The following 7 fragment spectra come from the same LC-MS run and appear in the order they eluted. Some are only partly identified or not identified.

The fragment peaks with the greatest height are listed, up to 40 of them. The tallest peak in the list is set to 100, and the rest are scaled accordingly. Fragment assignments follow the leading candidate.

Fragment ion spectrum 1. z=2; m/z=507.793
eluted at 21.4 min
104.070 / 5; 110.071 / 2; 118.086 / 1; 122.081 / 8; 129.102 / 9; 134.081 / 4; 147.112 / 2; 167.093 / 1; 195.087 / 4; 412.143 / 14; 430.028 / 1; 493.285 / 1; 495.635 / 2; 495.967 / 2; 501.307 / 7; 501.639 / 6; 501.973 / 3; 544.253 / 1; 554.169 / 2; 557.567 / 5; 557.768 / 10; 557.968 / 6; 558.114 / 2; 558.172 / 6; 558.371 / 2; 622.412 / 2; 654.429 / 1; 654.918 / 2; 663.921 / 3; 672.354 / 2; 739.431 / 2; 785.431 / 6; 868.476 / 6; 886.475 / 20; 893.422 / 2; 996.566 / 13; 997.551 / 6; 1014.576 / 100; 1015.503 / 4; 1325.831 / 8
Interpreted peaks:
147.112: y(1)
544.253: y(4)
672.354: y(5)
785.431: y(6)
886.475: y(7)
739.431: b(6)
868.476: b(7)
129.102: y(1)-H2O
1014.576: precursor
110.071: Imm-H
First choice: KTIKMHEK
Estimated confidence: 90%
Elemental formula: C44H79N13O12S
Matched intensity: 52%
Bond coverage: 6 of 7
Precursor neutral mass: 1013.571 Da

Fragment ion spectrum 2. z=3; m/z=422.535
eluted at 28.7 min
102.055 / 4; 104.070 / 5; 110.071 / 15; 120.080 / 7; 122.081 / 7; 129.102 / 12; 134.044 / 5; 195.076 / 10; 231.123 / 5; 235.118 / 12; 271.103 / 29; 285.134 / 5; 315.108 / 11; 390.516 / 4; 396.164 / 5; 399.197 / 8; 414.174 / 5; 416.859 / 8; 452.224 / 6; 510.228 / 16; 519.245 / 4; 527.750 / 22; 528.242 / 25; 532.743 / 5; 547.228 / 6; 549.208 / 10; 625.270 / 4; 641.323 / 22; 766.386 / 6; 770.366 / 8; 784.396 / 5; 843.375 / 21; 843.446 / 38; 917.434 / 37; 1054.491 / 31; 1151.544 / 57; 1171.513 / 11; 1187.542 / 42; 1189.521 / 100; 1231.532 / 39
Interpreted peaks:
134.044: y(1)
271.103: y(2)
399.197: y(3)
528.242: y(4)
641.323: y(5)
770.366: y(6)
917.434: y(7)
1054.491: y(8)
527.750: y(8)++
1151.544: y(9)
625.270: b(5)
510.228: y(4)-H2O
195.076: b(2)-NH3
416.859: precursor-NH3+++
235.118: int(PH)
285.134: int(HF)
396.164: int(HFE-H2O)
414.174: int(HFE)
519.245: int(FEIE)
102.055: Imm-E
110.071: Imm-H
120.080: Imm-F
First choice: NPHFEIEKHD
Estimated confidence: 99%
Elemental formula: C56H80N16O18
Matched intensity: 50%
Bond coverage: 9 of 9
Precursor neutral mass: 1264.583 Da

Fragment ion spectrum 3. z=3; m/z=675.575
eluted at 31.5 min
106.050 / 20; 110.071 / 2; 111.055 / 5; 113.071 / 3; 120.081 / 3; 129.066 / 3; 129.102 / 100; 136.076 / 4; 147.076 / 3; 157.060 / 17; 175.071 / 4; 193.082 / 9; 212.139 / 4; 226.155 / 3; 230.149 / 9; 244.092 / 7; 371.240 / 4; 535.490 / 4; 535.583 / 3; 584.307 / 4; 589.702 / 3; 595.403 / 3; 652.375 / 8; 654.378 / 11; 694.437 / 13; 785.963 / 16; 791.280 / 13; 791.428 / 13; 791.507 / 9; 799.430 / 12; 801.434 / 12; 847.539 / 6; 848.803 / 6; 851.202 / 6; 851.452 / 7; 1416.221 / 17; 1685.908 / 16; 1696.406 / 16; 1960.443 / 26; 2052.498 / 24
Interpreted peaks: no ion series assigned
First choice: unassigned
Precursor neutral mass: 2023.703 Da

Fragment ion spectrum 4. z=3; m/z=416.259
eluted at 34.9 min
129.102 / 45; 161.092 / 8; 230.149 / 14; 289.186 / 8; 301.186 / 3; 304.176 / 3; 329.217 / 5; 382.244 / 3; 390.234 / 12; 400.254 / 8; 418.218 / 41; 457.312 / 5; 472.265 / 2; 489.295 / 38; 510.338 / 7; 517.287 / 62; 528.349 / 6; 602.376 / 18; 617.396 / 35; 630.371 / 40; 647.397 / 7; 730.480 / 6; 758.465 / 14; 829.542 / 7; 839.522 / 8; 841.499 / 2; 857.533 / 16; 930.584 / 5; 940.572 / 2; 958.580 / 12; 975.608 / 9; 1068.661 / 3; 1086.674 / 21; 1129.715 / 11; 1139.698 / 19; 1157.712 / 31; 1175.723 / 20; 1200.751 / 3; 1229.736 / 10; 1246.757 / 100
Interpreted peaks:
161.092: y(2)
289.186: y(3)
390.234: y(4)
617.396: y(6)
730.480: y(7)
829.542: y(8)
304.176: b(2)
418.218: b(3)
517.287: b(4)
630.371: b(5)
758.465: b(6)
857.533: b(7)
958.580: b(8)
1086.674: b(9)
1157.712: b(10)
839.522: b(7)-H2O
940.572: b(8)-H2O
1068.661: b(9)-H2O
1139.698: b(10)-H2O
489.295: a(4)
602.376: a(5)
930.584: a(8)
1129.715: a(10)
1246.757: precursor
230.149: int(TK)
301.186: int(TKA)
329.217: int(KVT)
400.254: int(VTKA)
457.312: int(KVTK)
First choice: RFNVLKVTKAA
Estimated confidence: 99%
Elemental formula: C57H99N17O14
Matched intensity: 83%
Bond coverage: 9 of 10
Precursor neutral mass: 1245.755 Da

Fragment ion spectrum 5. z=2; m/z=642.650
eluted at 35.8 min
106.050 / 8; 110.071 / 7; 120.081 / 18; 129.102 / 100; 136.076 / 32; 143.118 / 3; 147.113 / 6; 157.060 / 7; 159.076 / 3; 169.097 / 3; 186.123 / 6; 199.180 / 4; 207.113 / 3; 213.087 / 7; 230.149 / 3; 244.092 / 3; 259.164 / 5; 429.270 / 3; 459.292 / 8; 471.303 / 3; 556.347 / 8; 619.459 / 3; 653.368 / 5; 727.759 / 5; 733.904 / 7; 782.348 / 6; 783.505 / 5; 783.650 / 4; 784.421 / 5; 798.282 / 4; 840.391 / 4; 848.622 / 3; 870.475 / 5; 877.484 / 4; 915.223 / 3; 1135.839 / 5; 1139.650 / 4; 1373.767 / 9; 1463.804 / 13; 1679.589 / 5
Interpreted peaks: no ion series assigned
First choice: not identified
Precursor neutral mass: 1283.285 Da

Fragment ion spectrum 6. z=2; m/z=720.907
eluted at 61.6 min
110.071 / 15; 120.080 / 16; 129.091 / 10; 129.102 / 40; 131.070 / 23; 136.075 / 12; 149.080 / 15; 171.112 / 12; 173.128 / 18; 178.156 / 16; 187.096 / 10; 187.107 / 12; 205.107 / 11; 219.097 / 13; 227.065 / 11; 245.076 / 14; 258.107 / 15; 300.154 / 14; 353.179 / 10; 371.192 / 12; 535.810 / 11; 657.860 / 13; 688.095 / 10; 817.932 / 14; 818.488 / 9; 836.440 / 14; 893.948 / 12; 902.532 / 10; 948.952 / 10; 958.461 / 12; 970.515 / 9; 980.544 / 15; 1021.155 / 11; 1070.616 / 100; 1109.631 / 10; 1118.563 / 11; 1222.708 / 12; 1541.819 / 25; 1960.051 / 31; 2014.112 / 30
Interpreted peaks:
219.097: y(2)
902.532: y(8)
1070.616: y(10)
535.810: y(10)++
171.112: b(2)
300.154: b(3)
371.192: b(4)
1109.631: b(11)
1222.708: b(12)
353.179: b(4)-H2O
258.107: int(GEA)
First choice: LGEAPALRTLSLAE
Estimated confidence: 90%
Elemental formula: C63H109N17O21
Matched intensity: 33%
Bond coverage: 6 of 13
Precursor neutral mass: 1439.799 Da

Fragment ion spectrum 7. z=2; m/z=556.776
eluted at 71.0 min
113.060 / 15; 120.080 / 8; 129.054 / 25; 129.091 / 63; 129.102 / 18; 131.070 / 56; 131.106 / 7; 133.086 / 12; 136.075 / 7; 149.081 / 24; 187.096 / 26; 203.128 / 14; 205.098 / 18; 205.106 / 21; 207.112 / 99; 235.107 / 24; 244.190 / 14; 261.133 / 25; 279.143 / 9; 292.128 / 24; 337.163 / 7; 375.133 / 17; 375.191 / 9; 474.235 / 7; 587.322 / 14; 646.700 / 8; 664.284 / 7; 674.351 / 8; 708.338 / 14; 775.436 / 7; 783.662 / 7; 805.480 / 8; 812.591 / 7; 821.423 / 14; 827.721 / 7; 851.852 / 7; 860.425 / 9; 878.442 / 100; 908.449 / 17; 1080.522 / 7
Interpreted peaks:
205.098: y(1)
292.128: y(2)
775.436: y(6)
878.442: y(7)
235.107: b(2)
708.338: b(6)
821.423: b(7)
908.449: b(8)
860.425: y(7)-H2O
207.112: a(2)
474.235: int(CEKL)
120.080: Imm-F
First choice: SFCEKLLSW
Estimated confidence: 90%
Elemental formula: C52H77N11O14S
Matched intensity: 43%
Bond coverage: 5 of 8
Precursor neutral mass: 1111.537 Da

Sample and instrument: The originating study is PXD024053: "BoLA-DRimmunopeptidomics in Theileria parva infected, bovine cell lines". Derived from Bos taurus. Immunopeptidomics of Theileria parva-infected bovine lymphocyte cell lines with defined BoLA genotypes, to identify parasite peptides presented by BoLA-I and BoLA-DR as candidate T-cell antigens. These runs hold BoLA-DR (ILA-21) eluted peptides from individual cell lines, split into pooled odd and even HPLC fractions. Undigested sample; no protease applied.